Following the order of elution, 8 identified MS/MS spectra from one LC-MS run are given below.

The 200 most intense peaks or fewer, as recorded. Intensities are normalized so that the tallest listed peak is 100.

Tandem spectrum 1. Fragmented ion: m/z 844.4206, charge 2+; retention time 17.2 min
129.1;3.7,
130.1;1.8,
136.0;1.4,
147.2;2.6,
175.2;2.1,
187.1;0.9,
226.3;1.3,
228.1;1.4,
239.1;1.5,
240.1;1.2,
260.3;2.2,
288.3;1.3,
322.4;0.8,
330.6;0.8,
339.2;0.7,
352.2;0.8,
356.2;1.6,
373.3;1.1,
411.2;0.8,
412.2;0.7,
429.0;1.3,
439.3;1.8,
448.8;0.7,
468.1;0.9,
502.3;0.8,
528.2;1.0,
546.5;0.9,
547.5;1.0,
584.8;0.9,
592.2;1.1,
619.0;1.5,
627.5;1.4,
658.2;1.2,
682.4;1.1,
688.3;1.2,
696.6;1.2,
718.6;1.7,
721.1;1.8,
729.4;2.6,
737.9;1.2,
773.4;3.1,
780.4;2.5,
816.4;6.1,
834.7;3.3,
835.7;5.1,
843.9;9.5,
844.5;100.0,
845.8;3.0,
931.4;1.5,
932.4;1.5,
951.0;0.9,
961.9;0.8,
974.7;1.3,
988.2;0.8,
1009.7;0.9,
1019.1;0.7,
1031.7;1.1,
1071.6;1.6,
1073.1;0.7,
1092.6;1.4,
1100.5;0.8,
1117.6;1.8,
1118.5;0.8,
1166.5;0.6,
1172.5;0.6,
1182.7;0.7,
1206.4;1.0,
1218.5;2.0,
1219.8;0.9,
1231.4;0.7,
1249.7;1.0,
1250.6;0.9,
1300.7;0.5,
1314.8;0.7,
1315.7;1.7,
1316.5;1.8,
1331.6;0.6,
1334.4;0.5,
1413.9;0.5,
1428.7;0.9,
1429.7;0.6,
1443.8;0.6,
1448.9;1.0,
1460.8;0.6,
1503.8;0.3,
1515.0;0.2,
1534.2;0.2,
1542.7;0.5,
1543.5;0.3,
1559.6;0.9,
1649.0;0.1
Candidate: KPNVGCQQDSEELLK (90%)
Labelled peaks:
m/z 129.1: y1-H2O
m/z 147.2: y1
m/z 226.3: b2
m/z 260.3: y2
m/z 373.3: y3
m/z 439.3: b4
m/z 502.3: y4
m/z 780.4: y14++
m/z 816.4: y7-NH3
m/z 835.7: prec-H2O++
m/z 1071.6: y9-H2O
m/z 1249.7: y11
m/z 1250.6: y11 13C
m/z 1315.7: b12
m/z 1428.7: b13
m/z 1429.7: b13 13C
m/z 1559.6: y14

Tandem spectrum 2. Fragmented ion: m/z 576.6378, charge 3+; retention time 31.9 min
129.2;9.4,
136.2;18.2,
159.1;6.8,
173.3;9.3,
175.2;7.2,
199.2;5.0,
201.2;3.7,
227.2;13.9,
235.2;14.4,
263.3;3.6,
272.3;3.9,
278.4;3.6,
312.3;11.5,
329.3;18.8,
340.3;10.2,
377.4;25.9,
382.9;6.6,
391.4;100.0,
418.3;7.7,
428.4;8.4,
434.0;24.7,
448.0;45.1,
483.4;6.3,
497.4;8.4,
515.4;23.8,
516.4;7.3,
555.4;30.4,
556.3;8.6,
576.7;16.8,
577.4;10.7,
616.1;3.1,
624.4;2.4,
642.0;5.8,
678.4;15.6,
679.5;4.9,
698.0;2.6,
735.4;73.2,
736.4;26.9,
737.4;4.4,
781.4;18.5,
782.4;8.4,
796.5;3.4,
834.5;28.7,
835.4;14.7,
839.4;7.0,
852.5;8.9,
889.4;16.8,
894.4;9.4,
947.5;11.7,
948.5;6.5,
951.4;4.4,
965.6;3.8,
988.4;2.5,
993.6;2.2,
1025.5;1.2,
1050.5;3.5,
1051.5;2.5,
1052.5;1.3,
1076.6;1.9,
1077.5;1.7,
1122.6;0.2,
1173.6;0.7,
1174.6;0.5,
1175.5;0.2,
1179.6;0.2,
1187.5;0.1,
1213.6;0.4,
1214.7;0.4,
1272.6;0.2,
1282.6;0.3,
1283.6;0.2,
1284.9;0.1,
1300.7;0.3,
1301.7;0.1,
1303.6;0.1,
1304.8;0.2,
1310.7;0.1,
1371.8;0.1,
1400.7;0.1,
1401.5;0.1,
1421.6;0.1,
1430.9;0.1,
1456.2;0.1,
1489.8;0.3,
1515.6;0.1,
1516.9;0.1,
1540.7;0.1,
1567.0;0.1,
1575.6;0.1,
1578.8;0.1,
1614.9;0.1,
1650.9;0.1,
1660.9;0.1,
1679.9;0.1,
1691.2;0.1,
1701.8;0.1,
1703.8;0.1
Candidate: NFRHPEIVGYSVPGR (99%)
Labelled peaks:
m/z 136.2: Imm-Y
m/z 175.2: y1
m/z 278.4: b4++
m/z 312.3: y3-NH3
m/z 329.3: y3
m/z 391.4: b6++
m/z 418.3: b3
m/z 428.4: y4
m/z 448.0: b7++
m/z 497.4: b8++ or y5-H2O
m/z 515.4: y5
m/z 516.4: y5 13C
m/z 555.4: b4
m/z 556.3: b4 13C
m/z 624.4: a5
m/z 642.0: b11-H2O++
m/z 678.4: y6
m/z 679.5: y6 13C
m/z 735.4: y7
m/z 736.4: y7 13C
m/z 781.4: b6
m/z 782.4: b6 13C
m/z 834.5: y8
m/z 835.4: y8 13C
m/z 894.4: b7
m/z 947.5: y9
m/z 948.5: y9 13C
m/z 993.6: b8
m/z 1050.5: b9
m/z 1051.5: b9 13C
m/z 1076.6: y10
m/z 1213.6: b10
m/z 1214.7: b10 13C
m/z 1300.7: b11
m/z 1301.7: b11 13C
m/z 1310.7: y12

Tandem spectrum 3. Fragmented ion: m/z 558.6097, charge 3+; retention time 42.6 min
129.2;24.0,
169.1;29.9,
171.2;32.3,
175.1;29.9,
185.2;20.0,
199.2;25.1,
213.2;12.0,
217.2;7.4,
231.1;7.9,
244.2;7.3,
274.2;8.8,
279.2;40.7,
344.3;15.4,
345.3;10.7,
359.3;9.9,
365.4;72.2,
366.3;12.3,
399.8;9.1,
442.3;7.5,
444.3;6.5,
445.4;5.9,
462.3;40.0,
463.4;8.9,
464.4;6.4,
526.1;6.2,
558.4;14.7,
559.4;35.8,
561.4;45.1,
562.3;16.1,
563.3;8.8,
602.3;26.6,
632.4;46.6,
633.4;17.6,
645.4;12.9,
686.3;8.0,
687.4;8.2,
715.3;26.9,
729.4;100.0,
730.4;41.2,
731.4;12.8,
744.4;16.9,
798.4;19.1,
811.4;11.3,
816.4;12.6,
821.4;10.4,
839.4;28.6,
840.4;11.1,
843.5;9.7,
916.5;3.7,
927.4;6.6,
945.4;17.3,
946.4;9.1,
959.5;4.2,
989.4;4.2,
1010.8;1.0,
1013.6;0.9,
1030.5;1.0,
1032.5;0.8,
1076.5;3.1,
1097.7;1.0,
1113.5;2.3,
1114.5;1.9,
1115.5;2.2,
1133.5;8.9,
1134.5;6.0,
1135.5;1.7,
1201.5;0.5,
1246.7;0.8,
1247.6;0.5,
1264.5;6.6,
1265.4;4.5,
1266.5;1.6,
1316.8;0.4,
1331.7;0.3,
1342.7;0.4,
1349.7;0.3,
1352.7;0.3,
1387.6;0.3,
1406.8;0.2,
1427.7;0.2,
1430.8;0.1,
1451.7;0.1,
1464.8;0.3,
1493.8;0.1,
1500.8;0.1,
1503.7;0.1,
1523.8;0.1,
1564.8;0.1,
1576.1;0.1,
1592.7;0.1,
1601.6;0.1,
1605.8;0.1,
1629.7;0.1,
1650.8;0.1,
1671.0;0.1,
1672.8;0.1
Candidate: AGDKDDITEPAVCALR (90%)
Labelled peaks:
m/z 129.2: b2
m/z 175.1: y1
m/z 244.2: b3
m/z 344.3: a4
m/z 359.3: y3
m/z 365.4: y7++
m/z 399.8: b8-H2O++
m/z 444.3: y4-H2O
m/z 462.3: y4
m/z 463.4: y4 13C
m/z 561.4: y5
m/z 562.3: y5 13C
m/z 602.3: b6
m/z 632.4: y6
m/z 633.4: y6 13C
m/z 687.4: a7
m/z 715.3: b7
m/z 729.4: y7
m/z 730.4: y7 13C
m/z 798.4: b8-H2O
m/z 816.4: b8
m/z 927.4: b9-H2O
m/z 945.4: b9
m/z 946.4: b9 13C
m/z 959.5: y9
m/z 1113.5: b11
m/z 1114.5: b11 13C

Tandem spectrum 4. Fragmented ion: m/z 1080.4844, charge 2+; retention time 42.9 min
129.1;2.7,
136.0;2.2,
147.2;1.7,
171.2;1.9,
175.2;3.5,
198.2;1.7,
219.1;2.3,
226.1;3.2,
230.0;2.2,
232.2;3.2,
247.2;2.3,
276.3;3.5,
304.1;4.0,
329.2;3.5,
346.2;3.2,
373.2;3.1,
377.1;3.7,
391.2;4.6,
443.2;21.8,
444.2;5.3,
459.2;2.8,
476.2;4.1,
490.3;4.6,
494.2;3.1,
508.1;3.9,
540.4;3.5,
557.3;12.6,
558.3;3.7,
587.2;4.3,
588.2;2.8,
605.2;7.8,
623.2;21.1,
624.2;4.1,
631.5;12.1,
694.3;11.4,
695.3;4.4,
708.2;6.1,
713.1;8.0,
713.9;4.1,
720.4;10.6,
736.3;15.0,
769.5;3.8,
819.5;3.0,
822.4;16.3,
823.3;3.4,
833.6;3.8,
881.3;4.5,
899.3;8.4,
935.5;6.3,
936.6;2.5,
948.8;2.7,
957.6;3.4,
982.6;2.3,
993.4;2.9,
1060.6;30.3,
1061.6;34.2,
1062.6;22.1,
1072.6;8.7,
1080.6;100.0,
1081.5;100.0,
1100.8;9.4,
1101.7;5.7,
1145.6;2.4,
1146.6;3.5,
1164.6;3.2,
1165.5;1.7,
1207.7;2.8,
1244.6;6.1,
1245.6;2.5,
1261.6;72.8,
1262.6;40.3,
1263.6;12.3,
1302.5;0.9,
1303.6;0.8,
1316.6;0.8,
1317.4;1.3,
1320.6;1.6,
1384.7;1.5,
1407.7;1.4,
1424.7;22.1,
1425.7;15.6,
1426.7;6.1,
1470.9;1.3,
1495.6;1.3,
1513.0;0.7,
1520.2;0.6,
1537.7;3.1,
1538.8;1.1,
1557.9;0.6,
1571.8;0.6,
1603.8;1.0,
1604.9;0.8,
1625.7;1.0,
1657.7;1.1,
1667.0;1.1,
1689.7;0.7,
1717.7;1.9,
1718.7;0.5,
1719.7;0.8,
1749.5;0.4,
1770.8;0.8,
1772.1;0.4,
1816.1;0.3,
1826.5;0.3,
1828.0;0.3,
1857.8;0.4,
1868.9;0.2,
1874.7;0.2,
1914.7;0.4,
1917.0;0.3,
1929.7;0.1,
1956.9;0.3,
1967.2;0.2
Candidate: DMGSCEIYPQTIQHNPNGR (90%)
Labelled peaks:
m/z 136.0: Imm-Y
m/z 175.2: y1
m/z 219.1: a2
m/z 230.0: b2-NH3
m/z 232.2: y2
m/z 247.2: b2
m/z 304.1: b3
m/z 329.2: y3-NH3
m/z 346.2: y3
m/z 373.2: b4-H2O
m/z 391.2: b4
m/z 443.2: y4
m/z 444.2: y4 13C
m/z 476.2: b5-H2O
m/z 494.2: b5
m/z 557.3: y5
m/z 558.3: y5 13C
m/z 605.2: b6-H2O
m/z 623.2: b6
m/z 624.2: b6 13C
m/z 631.5: y11++
m/z 694.3: y6
m/z 695.3: y6 13C
m/z 708.2: a7
m/z 713.1: y12++
m/z 736.3: b7
m/z 769.5: y13++
m/z 822.4: y7
m/z 823.3: y7 13C
m/z 881.3: b8-H2O
m/z 899.3: b8
m/z 935.5: y8
m/z 936.6: y8 13C
m/z 957.6: y17++
m/z 1146.6: y10-H2O
m/z 1164.6: y10
m/z 1165.5: y10 13C
m/z 1244.6: y11-NH3
m/z 1245.6: y11-NH3 13C
m/z 1261.6: y11
m/z 1262.6: y11 13C
m/z 1320.6: b12-H2O
m/z 1424.7: y12
m/z 1425.7: y12 13C
m/z 1537.7: y13
m/z 1538.8: y13 13C
m/z 1717.7: b15
m/z 1718.7: b15 13C

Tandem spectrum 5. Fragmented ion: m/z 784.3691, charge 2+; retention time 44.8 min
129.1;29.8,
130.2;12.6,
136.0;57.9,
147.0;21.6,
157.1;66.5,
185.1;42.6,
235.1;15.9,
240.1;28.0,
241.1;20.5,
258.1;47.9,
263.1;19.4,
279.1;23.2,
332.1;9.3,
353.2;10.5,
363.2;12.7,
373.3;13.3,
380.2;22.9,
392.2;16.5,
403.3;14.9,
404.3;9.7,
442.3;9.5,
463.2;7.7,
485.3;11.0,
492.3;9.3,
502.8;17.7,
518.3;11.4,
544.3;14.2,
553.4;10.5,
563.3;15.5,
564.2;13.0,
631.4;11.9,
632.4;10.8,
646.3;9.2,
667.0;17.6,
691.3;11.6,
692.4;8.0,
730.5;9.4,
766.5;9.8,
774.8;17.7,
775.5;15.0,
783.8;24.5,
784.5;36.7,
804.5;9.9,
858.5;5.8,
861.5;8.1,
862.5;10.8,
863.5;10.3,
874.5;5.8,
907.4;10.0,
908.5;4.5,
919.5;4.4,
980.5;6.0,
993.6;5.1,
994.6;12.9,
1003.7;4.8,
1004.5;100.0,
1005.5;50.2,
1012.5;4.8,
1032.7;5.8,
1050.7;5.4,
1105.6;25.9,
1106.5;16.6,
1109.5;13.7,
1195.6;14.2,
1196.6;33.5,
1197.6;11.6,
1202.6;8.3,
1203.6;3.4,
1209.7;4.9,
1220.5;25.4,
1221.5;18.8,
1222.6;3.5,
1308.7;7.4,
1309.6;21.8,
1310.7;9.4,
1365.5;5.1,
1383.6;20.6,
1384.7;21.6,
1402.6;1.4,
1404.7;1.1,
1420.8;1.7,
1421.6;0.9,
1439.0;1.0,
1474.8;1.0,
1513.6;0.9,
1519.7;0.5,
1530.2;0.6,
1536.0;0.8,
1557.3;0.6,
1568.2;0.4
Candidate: AIYDTPCIQAESEK (90%)
Labelled peaks:
m/z 129.1: y1-H2O
m/z 136.0: Imm-Y
m/z 147.0: y1
m/z 157.1: a2
m/z 185.1: b2
m/z 258.1: y2-H2O
m/z 363.2: y3
m/z 463.2: b4
m/z 492.3: y4
m/z 502.8: y9++
m/z 553.4: y10++
m/z 563.3: y5
m/z 564.2: b5
m/z 691.3: y6
m/z 775.5: prec-H2O++
m/z 804.5: y7
m/z 907.4: y8
m/z 908.5: y8 13C
m/z 1004.5: y9
m/z 1105.6: y10
m/z 1106.5: y10 13C
m/z 1220.5: y11
m/z 1221.5: y11 13C
m/z 1365.5: y12-H2O
m/z 1383.6: y12
m/z 1384.7: y12 13C
m/z 1421.6: b13

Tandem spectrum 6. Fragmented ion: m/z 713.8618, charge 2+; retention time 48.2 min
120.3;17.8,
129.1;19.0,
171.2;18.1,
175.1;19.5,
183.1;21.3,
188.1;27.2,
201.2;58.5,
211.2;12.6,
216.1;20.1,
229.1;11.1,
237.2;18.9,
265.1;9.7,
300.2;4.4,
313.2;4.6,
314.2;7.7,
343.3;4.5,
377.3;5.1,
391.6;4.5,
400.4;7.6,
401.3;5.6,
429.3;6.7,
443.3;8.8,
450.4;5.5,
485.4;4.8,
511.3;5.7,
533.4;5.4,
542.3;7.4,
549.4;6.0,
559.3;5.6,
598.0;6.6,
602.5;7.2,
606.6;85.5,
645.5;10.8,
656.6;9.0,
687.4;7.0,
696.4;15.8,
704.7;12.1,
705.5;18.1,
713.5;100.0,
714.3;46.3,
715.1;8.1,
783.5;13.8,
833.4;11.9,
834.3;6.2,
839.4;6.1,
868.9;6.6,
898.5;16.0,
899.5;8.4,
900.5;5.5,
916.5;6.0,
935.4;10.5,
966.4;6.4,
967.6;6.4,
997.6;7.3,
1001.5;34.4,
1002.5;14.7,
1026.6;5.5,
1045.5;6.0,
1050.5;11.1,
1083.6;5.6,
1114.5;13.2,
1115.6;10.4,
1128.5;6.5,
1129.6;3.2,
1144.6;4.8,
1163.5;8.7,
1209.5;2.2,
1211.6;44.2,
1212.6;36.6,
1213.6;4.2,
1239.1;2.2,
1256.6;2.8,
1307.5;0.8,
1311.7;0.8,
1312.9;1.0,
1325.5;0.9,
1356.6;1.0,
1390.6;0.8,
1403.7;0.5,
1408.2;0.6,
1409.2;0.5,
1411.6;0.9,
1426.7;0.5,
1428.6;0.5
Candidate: NTPLCDSFVFRK (90%)
Labelled peaks:
m/z 120.3: Imm-F
m/z 129.1: y1-H2O
m/z 188.1: a2
m/z 216.1: b2
m/z 313.2: b3
m/z 450.4: y3
m/z 511.3: b5-H2O
m/z 549.4: y4
m/z 606.6: y10++
m/z 696.4: y5
m/z 783.5: y6
m/z 898.5: y7
m/z 899.5: y7 13C
m/z 1001.5: y8
m/z 1002.5: y8 13C
m/z 1114.5: y9
m/z 1115.6: y9 13C
m/z 1211.6: y10
m/z 1212.6: y10 13C

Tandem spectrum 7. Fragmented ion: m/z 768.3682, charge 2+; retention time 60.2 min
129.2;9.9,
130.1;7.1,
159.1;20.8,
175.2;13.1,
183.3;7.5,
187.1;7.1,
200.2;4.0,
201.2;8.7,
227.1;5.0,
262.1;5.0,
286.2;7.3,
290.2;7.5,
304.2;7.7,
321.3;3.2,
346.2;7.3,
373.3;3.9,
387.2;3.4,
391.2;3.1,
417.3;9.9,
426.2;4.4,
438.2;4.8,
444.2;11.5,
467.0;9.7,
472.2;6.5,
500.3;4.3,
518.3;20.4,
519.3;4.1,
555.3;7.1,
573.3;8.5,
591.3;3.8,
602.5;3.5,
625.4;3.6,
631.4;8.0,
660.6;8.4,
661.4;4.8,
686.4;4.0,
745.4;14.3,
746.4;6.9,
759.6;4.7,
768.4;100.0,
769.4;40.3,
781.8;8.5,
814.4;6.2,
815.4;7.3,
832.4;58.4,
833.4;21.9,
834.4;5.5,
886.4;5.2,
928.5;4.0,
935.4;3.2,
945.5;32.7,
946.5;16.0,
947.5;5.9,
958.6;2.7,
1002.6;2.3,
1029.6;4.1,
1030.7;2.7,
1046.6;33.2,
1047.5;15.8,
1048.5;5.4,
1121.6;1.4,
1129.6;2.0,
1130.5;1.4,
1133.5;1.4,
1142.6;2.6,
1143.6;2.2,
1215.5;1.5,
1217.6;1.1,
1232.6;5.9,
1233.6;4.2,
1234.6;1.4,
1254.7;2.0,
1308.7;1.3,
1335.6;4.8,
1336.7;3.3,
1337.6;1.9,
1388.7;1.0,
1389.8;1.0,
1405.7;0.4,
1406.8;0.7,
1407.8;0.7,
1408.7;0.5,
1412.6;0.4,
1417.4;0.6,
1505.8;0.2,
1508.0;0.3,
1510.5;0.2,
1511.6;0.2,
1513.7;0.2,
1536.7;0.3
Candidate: EACWTISNITAGNR (90%)
Labelled peaks:
m/z 159.1: Imm-W
m/z 175.2: y1
m/z 183.3: b2-H2O
m/z 201.2: b2
m/z 286.2: b3-H2O
m/z 304.2: b3
m/z 346.2: y3
m/z 373.3: y7++
m/z 417.3: y4
m/z 472.2: b4-H2O
m/z 500.3: y5-H2O
m/z 518.3: y5
m/z 519.3: y5 13C
m/z 573.3: b5-H2O
m/z 591.3: b5
m/z 631.4: y6
m/z 686.4: b6-H2O
m/z 745.4: y7
m/z 746.4: y7 13C
m/z 759.6: prec-H2O++
m/z 814.4: y8-H2O
m/z 815.4: y8-NH3
m/z 832.4: y8
m/z 833.4: y8 13C
m/z 928.5: y9-NH3
m/z 945.5: y9
m/z 946.5: y9 13C
m/z 1029.6: y10-NH3
m/z 1030.7: y10-NH3 13C
m/z 1046.6: y10
m/z 1047.5: y10 13C
m/z 1215.5: y11-NH3
m/z 1232.6: y11
m/z 1233.6: y11 13C
m/z 1335.6: y12
m/z 1336.7: y12 13C
m/z 1388.7: y13-H2O

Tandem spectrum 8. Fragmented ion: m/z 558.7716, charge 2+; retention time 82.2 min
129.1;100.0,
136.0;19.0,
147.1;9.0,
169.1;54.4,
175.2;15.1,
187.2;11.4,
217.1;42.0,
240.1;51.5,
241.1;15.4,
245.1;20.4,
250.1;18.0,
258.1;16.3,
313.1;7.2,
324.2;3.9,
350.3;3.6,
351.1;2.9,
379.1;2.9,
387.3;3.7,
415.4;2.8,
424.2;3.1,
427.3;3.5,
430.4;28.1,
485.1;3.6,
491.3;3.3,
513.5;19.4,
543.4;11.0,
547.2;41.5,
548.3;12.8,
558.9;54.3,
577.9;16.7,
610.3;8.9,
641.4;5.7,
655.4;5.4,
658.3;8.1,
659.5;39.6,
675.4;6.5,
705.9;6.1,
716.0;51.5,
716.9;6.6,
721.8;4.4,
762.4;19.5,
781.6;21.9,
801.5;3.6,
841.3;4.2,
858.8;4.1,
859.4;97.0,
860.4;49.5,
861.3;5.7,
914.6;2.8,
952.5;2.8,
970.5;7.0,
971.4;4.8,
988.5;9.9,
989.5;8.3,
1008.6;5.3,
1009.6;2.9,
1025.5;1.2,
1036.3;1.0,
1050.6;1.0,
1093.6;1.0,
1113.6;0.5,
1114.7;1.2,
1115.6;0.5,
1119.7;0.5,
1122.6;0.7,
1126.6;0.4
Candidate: KEPSQPAECK (90%)
Labelled peaks:
m/z 129.1: y1-H2O
m/z 147.1: y1
m/z 240.1: b2-H2O
m/z 250.1: y2
m/z 258.1: b2
m/z 379.1: y3
m/z 424.2: b4-H2O
m/z 430.4: y8++
m/z 547.2: y5
m/z 548.3: y5 13C
m/z 658.3: y6-NH3
m/z 675.4: y6
m/z 762.4: y7
m/z 841.3: y8-H2O
m/z 859.4: y8
m/z 860.4: y8 13C
m/z 952.5: b9-H2O
m/z 988.5: y9

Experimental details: The biological source of the sample is Homo sapiens. Conditions of this sample: strain: HEK; material: cell lysate; extract: GFP-Trap immunoprecipitation, on-bead trypsin/LysC digest; time: 2 days after transfection. Proteolysis: trypsin. The peptide ions were fragmented by HCD; the mass spectrometer was Orbitrap Fusion. Fragment m/z values are accurate only to about 0.5.